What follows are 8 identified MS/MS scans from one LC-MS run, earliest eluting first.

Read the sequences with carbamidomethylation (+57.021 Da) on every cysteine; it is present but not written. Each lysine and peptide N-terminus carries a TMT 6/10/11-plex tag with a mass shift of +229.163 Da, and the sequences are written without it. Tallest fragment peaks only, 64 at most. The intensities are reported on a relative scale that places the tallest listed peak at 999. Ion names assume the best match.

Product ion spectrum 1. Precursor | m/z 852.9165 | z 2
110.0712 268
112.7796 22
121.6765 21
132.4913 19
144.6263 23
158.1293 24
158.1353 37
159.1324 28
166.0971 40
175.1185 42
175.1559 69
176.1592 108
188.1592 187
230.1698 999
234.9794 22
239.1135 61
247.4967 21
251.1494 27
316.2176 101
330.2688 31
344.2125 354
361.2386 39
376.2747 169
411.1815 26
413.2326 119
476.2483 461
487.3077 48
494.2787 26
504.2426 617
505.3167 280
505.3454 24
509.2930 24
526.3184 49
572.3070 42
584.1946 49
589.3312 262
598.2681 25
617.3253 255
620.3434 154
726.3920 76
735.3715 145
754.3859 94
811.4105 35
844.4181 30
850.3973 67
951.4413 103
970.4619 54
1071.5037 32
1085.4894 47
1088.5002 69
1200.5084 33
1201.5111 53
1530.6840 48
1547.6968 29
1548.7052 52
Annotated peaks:
110.0712,imm H
230.1698,whole tag
239.1135,HT internal
251.1494,IH internal
316.2176,a1
344.2125,b1
376.2747,y1
411.1815,CIH internal
476.2483,a2
487.3077,y2-H2O
504.2426,b2
505.3167,y2
589.3312,a3
617.3253,b3
620.3434,y3
726.3920,a4
735.3715,y4
754.3859,b4
850.3973,y5
951.4413,y6
970.4619,b6
1085.4894,b7
1088.5002,y7
1200.5084,b8
Best match: NCIHTDDDEK
Estimated confidence: very high
Next best: -
Chemical formula: C64[13C]8H115N17[15N]2O26S

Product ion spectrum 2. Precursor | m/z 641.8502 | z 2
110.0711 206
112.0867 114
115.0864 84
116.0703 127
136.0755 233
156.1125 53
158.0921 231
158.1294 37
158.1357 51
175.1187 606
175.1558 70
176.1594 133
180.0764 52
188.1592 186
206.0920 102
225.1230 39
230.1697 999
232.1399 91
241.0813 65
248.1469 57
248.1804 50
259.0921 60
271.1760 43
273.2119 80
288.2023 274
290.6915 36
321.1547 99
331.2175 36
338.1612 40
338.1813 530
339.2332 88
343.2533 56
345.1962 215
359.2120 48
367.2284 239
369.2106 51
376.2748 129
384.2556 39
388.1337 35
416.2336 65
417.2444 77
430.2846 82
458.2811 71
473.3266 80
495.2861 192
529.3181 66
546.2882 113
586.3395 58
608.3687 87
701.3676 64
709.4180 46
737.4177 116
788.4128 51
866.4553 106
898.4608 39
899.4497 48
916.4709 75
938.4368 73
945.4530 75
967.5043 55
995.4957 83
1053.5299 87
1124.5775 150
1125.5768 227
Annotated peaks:
110.0711,imm H
112.0867,imm R-NH3
158.0921,y1-NH3
175.1187,y1
230.1697,whole tag
271.1760,y2-NH3
288.2023,y2
339.2332,a1
367.2284,b1
369.2106,b4^2
388.1337,EEE internal
417.2444,y3
495.2861,b2
546.2882,y4
608.3687,b3
709.4180,a4
737.4177,b4
788.4128,y6
866.4553,b5
898.4608,y7-H2O
899.4497,y7-NH3
916.4709,y7
967.5043,a6
995.4957,b6
Best match: HQLEEELR
Estimated confidence: very high
Next best: -
Chemical formula: C52[13C]4H92N15[15N]O18

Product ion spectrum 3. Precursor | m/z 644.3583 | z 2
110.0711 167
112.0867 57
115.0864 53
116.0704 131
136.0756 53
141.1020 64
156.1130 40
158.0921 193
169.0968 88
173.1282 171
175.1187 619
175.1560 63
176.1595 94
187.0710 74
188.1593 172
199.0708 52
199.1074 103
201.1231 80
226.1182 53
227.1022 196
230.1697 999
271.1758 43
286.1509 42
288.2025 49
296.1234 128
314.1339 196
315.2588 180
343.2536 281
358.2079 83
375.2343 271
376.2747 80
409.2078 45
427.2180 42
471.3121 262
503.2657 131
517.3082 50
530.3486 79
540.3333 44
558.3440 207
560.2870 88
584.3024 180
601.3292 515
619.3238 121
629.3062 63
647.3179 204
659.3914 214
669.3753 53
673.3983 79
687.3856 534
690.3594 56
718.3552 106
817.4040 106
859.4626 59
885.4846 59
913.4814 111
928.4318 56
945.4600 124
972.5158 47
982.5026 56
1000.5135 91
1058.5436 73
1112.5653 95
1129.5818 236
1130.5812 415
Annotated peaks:
112.0867,imm R-NH3
158.0921,y1-NH3
173.1282,SI-CO internal
175.1187,y1
199.1074,EP-CO internal
201.1231,SI internal
227.1022,EP internal
230.1697,whole tag
271.1758,y2-NH3
288.2025,y2
296.1234,SEP-H2O internal
314.1339,SEP internal
315.2588,a1
343.2536,b1
358.2079,y3-NH3
375.2343,y3
409.2078,y7^2
427.2180,PESI internal
471.3121,b2
530.3486,a3
540.3333,b3-H2O
558.3440,b3
584.3024,y5-NH3
601.3292,y5
659.3914,a4
669.3753,b4-H2O
687.3856,b4
817.4040,y7
885.4846,a6
913.4814,b6
928.4318,y8-NH3
945.4600,y8
972.5158,a7
982.5026,b7-H2O
1000.5135,b7
Best match: LQSEPESIR
Estimated confidence: very high
Next best: -
Chemical formula: C52[13C]4H95N14[15N]O19
Further peaks fit a co-eluting peptide: SADGSAPAGEGEGVTLQR (3+, m/z 644.33): b3 503.2657, y4 517.3082, b4 560.2870, b5 647.3179, y6 673.3983, b6 718.3552, y8 859.4626

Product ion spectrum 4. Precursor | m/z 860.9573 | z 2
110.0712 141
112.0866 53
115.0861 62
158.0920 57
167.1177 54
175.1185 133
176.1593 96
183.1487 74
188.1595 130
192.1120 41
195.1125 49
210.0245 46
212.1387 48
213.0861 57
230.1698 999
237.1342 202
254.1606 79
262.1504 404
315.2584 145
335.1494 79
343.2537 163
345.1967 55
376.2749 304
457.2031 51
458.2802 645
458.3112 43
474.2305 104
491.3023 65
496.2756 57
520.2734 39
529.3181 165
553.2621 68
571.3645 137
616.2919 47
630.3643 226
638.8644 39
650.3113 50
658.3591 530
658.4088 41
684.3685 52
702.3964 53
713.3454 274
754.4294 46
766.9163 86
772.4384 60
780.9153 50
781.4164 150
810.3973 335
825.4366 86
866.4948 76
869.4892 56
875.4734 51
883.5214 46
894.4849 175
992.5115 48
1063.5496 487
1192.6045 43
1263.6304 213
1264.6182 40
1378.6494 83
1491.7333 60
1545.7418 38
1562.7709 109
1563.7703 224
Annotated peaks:
112.0866,imm R-NH3
230.1698,whole tag
315.2584,a1
343.2537,b1
458.2802,b2
496.2756,b7-NH3^2
529.3181,b3
553.2621,PPTQE internal
616.2919,y6
630.3643,a4
650.3113,PPPTQE internal
658.3591,b4
713.3454,y7
780.9153,b12^2
810.3973,y8
894.4849,b6-NH3
1063.5496,y10
1263.6304,y12
1378.6494,y13
Best match: LDAEPRPPPTQEAA
Estimated confidence: very high
Next best: -
Chemical formula: C72[13C]4H122N19[15N]O25

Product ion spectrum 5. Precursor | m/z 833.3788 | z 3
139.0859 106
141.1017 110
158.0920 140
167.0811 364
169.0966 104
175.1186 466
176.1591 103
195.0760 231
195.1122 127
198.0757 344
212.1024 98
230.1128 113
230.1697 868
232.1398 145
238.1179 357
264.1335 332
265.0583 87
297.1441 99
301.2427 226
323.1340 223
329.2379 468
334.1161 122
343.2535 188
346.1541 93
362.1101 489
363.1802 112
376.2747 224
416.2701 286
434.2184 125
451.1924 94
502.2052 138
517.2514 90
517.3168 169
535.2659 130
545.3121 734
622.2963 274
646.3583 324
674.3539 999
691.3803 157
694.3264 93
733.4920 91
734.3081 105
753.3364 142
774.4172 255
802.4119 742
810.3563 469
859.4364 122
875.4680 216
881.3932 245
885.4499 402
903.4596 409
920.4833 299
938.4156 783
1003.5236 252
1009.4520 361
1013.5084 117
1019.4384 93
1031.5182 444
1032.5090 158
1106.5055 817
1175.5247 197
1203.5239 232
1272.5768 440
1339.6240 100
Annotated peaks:
141.1017,PA-CO internal
158.0920,y1-NH3
169.0966,PA internal
175.1186,y1
195.1122,PP internal
212.1024,QT-H2O internal
230.1128,QT internal
230.1697,whole tag
232.1398,y2
265.0583,PS[Phospho] internal
301.2427,a1
329.2379,b1
346.1541,y3-NH3
362.1101,PPS[Phospho] internal
363.1802,y3
416.2701,b2
434.2184,y4
517.2514,y5-H2O
517.3168,a3
535.2659,y5
545.3121,b3
622.2963,y6
646.3583,a4
674.3539,b4
734.3081,y15^2
753.3364,y7
774.4172,a5
802.4119,b5
810.3563,y8
875.4680,a6
881.3932,y9
885.4499,b6-H2O
903.4596,b6
938.4156,y10
1003.5236,a7
1009.4520,y11
1013.5084,b7-H2O
1031.5182,b7
1106.5055,y12
1175.5247,y13-H3PO4
1272.5768,y14-H3PO4
Best match: VSEEQTQPPS[Phospho]PAGAGMSTAMGR
Estimated confidence: very high
Next best: -
Chemical formula: C96[13C]4H166N28[15N]O39PS2

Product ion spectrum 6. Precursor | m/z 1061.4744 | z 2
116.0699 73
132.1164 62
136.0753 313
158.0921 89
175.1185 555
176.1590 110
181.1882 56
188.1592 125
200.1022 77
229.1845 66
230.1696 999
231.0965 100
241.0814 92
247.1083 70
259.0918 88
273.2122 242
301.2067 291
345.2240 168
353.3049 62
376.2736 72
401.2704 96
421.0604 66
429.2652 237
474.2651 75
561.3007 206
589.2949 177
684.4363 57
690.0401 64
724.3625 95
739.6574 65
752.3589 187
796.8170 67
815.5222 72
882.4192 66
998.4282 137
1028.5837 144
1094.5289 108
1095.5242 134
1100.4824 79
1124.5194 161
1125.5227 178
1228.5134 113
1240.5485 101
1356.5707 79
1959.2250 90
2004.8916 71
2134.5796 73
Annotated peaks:
136.0753,imm Y
158.0921,y1-NH3
175.1185,y1
230.1696,whole tag
231.0965,TE internal
241.0814,EE-H2O internal
259.0918,EE internal
273.2122,a1
301.2067,b1
345.2240,y3
401.2704,a2
429.2652,b2
474.2651,y4
561.3007,a3
589.2949,b3
724.3625,a4
752.3589,b4
998.4282,b6
1124.5194,y9
1125.5227,y9 iso1
1228.5134,b8
1356.5707,b9
Best match: AQCYMDTEQYEEAVR
Estimated confidence: very high
Next best: -
Chemical formula: C86[13C]4H137N22[15N]O32S2

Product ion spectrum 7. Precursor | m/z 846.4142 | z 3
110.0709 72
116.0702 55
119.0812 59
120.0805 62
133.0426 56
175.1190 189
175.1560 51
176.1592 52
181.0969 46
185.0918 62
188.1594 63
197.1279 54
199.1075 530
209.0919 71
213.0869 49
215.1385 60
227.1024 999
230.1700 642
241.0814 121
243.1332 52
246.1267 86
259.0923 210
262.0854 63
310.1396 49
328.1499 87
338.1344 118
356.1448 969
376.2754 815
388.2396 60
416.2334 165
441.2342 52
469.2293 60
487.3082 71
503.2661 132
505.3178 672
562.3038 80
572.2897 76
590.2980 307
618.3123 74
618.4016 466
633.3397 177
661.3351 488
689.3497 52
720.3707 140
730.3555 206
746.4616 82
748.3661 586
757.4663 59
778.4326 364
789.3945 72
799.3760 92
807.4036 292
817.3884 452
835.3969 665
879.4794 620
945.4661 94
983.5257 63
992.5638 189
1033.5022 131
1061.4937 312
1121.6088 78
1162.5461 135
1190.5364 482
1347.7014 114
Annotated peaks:
133.0426,imm C(cam)
185.0918,SP internal
197.1279,IT-H2O internal
199.1075,PE-CO internal
209.0919,PE-H2O internal
215.1385,IT internal
227.1024,PE internal
230.1700,whole tag
241.0814,EE-H2O internal
243.1332,EI internal
259.0923,EE internal
262.0854,TC internal
338.1344,PEE-H2O internal
356.1448,PEE internal
376.2754,y1
388.2396,a2
416.2334,b2
469.2293,PEEI internal
487.3082,y2-H2O
503.2661,b3
505.3178,y2
562.3038,a4
572.2897,b4-H2O
590.2980,b4
618.4016,y3
633.3397,a5
661.3351,b5
720.3707,a6
730.3555,b6-H2O
748.3661,b6
778.4326,y4
807.4036,a7
817.3884,b7-H2O
835.3969,b7
879.4794,y5
992.5638,y6
1033.5022,a9
1061.4937,b9
1121.6088,y7
1162.5461,a10
1190.5364,b10
1347.7014,y9
Best match: GESSASSPEEPEEITCLEK
Estimated confidence: very high
Next best: -
Chemical formula: C100[13C]8H175N23[15N]2O42S

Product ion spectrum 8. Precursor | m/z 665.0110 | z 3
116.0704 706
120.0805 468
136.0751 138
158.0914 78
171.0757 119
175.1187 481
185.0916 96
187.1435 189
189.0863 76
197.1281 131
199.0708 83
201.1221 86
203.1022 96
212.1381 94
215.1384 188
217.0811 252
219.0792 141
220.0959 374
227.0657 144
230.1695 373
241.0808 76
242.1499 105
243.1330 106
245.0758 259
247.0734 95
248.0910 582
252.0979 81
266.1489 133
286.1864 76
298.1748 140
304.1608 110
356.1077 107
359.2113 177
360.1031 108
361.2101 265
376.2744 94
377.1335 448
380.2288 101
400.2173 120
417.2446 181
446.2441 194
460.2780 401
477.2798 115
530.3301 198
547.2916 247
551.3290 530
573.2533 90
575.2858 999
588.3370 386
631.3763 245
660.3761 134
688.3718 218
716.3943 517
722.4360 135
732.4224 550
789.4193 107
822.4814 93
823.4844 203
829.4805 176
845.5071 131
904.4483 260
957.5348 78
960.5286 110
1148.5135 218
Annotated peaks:
158.0914,y1-NH3
175.1187,y1
230.1695,whole tag
304.1608,y2
359.2113,b1
360.1031,DED internal
400.2173,y3-NH3
417.2446,y3
446.2441,b2
530.3301,y4
547.2916,a3
575.2858,b3
631.3763,y5
660.3761,a4
688.3718,b4
732.4224,y6
789.4193,b5
845.5071,y7
904.4483,b6
960.5286,y8
1148.5135,b8
Best match: ESELTDEDITTILER
Estimated confidence: very high
Next best: -
Chemical formula: C81[13C]4H142N19[15N]O34

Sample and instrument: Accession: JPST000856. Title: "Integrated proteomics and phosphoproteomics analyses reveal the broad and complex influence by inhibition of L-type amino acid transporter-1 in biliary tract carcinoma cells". The sample under study is from Homo sapiens. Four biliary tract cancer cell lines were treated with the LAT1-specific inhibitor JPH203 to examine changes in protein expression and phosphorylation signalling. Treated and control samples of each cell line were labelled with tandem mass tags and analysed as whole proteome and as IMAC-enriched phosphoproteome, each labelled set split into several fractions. Recorded for this sample: strain: KKU-213; material: biliary tract cancer cells; extract: whole proteome. Protein cleavage by trypsin. The measurements were made on Q Exactive.